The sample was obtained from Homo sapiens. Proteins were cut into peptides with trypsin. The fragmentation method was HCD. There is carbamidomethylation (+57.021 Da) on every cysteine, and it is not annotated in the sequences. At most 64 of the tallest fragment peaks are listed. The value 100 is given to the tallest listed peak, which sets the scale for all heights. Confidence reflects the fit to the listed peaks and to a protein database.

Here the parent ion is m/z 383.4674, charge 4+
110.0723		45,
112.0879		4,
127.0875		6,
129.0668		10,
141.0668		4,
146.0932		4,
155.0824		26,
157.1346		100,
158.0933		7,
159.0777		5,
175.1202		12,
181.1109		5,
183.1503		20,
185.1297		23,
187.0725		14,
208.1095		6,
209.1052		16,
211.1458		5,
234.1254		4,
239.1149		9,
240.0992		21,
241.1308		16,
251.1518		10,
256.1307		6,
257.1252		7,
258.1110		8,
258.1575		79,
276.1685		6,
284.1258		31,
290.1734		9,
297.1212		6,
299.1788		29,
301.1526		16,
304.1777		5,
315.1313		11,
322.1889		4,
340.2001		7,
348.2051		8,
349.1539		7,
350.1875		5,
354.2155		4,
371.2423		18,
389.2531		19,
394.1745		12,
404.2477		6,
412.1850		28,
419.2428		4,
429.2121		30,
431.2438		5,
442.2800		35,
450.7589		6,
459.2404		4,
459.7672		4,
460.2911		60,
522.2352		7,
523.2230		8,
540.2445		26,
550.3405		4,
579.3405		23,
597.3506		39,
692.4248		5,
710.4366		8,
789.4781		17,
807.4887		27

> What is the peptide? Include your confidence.
ALPGEQQPLHALTR 99%

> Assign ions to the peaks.
110.0723 = imm. H, 112.0879 = imm. R-NH3, 127.0875 = internal PG-CO, 155.0824 = internal PG, 157.1346 = a2+, 158.0933 = y1-NH3+, 159.0777 = internal GE-CO, 175.1202 = y1+, 181.1109 = internal HA-CO, 183.1503 = internal LP-CO, 185.1297 = b2+, 187.0725 = internal GE, 209.1052 = internal HA, 211.1458 = internal LP, 240.0992 = internal EQ-H2O, 251.1518 = internal LH, 257.1252 = internal QQ, 258.1110 = internal EQ, 258.1575 = y2-H2O+, 276.1685 = y2+, 284.1258 = internal PGE, 290.1734 = y5-H2O++, 297.1212 = internal GEQ-H2O, 299.1788 = y5++, 315.1313 = internal GEQ, 322.1889 = internal LHA, 348.2051 = internal PLH, 371.2423 = y3-H2O+, 389.2531 = y3+, 404.2477 = y7++, 412.1850 = internal PGEQ, 419.2428 = internal PLHA, 442.2800 = y4-H2O+, 459.7672 = y8-NH3++, 460.2911 = y4+, 540.2445 = internal PGEQQ, 579.3405 = y5-H2O+, 597.3506 = y5+, 692.4248 = y6-H2O+, 710.4366 = y6+, 789.4781 = y7-H2O+, 807.4887 = y7+

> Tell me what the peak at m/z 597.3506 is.
The ion at m/z 597.3506 is y5+, corresponding to the last 5 residues (HALTR), charge 1+.

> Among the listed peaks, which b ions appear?
b2.

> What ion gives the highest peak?
Ion a2+ is the peak at m/z 157.1346: the first 2 residues (AL), charge 1+, minus CO.